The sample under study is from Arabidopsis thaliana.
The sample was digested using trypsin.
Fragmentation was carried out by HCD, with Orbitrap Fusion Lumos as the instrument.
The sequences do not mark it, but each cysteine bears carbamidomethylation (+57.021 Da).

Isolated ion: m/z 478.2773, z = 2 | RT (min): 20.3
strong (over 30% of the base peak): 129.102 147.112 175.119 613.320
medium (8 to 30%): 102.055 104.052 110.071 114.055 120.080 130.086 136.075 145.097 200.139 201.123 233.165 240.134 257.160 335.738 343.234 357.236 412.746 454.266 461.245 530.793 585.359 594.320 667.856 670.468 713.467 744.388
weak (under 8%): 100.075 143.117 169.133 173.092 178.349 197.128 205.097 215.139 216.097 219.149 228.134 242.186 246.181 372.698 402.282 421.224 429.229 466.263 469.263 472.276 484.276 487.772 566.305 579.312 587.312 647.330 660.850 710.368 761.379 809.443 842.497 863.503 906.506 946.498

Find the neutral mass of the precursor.
The value is 954.540 Da, the product of (m/z − 1.00728) and 2.

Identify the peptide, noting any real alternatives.
(+42.01)-AEKLEPVK 0.99

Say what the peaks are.
147.112 y1; 246.181 y2; 343.234 y3; 472.276 y4; 585.359 y5; 357.236 y6^2; 842.497 y7; 114.055 b1; 484.276 b4; 613.320 b5; 710.368 b6; 809.443 b7; 129.102 y1-H2O; 130.086 y1-NH3; 454.266 y4-H2O; 412.746 y7-H2O^2; 466.263 b4-H2O; 102.055 imm E

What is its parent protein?
(thale cress) hypothetical protein (AT9943_LOCUS18928, A0A7G2F7P3), residues 176 to 183; it is shared, with other genes numbering 2.